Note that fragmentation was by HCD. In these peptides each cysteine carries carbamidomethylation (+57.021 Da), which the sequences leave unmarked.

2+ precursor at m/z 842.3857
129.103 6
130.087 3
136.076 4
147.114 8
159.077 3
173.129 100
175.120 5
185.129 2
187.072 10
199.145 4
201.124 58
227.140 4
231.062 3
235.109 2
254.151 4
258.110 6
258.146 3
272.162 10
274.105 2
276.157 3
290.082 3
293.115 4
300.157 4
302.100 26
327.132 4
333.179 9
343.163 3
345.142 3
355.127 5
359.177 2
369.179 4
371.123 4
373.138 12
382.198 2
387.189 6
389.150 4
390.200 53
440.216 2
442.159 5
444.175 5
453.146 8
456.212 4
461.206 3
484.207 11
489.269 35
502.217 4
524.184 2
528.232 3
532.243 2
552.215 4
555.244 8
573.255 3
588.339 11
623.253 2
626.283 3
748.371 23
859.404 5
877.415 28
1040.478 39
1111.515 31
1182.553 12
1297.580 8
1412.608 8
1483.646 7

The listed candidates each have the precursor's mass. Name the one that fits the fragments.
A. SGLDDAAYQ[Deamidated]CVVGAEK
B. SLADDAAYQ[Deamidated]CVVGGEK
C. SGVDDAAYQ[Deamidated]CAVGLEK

B fits best. How many b and y ions match? 3 for A, 19 for B and 2 for C.

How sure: very high, 99%
Ions assigned:
m/z 147.114: y1
m/z 276.157: y2
m/z 333.179: y3
m/z 390.200: y4
m/z 489.269: y5
m/z 588.339: y6
m/z 748.371: y7
m/z 877.415: y8
m/z 1040.478: y9
m/z 1111.515: y10
m/z 1182.553: y11
m/z 1297.580: y12
m/z 1412.608: y13
m/z 1483.646: y14
m/z 201.124: b2
m/z 272.162: b3
m/z 387.189: b4
m/z 502.217: b5
m/z 573.255: b6
m/z 129.103: y1-18
m/z 130.087: y1-17
m/z 258.146: y2-18
m/z 859.404: y8-18
m/z 254.151: b3-18
m/z 369.179: b4-18
m/z 484.207: b5-18
m/z 555.244: b6-18
m/z 626.283: b7-18
m/z 173.129: a2
m/z 159.077: int. AD-28
m/z 185.129: int. LA
m/z 187.072: int. AD
m/z 199.145: int. VV
m/z 231.062: int. DD
m/z 235.109: int. AY
m/z 258.110: int. DAA
m/z 290.082: int. Q[Deamidated]C
m/z 293.115: int. YQ[Deamidated]
m/z 300.157: int. LAD
m/z 302.100: int. ADD
m/z 343.163: int. VGGE
m/z 359.177: int. CVV
m/z 373.138: int. ADDA
m/z 389.150: int. Q[Deamidated]CV
m/z 453.146: int. YQ[Deamidated]C
m/z 524.184: int. AYQ[Deamidated]C
m/z 552.215: int. YQ[Deamidated]CV
m/z 136.076: Y immonium